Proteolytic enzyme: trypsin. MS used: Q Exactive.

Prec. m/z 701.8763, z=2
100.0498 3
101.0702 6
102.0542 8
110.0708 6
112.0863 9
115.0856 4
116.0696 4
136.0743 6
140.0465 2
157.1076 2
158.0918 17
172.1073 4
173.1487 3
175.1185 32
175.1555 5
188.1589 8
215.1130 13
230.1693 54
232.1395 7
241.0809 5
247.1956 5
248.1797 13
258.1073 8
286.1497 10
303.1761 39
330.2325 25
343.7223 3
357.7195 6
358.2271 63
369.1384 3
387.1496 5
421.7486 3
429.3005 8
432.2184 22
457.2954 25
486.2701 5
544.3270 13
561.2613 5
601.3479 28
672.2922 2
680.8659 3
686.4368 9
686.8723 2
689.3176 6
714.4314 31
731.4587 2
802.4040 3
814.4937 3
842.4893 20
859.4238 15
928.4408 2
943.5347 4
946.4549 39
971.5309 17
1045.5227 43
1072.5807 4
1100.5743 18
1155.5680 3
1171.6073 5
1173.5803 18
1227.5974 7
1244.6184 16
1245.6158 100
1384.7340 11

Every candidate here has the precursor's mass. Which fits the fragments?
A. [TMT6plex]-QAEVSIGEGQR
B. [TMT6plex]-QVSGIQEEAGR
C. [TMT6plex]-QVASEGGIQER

Option: B; peptide: [TMT6plex]-QVSGIQEEAGR.

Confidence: 0.99
Fragment matches: 101.07: imm Q | 102.05: imm E | 112.09: imm R-NH3 | 157.11: y1-H2O | 158.09: y1-NH3 | 175.12: y1 | 215.11: y2-NH3 | 230.17: cleaved tag | 232.14: y2 | 258.11: int QE | 286.15: y3-NH3 | 303.18: y3 | 330.23: a1 | 358.23: b1 | 369.14: int QEE-H2O | 387.15: int QEE | 429.30: a2 | 432.22: y4 | 457.30: b2 | 544.33: b3 | 561.26: y5 | 601.35: b4 | 672.29: y6-NH3 | 686.44: a5 | 689.32: y6 | 714.43: b5 | 802.40: y7 | 814.49: a6 | 842.49: b6 | 859.42: y8 | 928.44: y9-H2O | 943.53: a7 | 946.45: y9 | 971.53: b7 | 1045.52: y10 | 1072.58: a8 | 1100.57: b8 | 1171.61: b9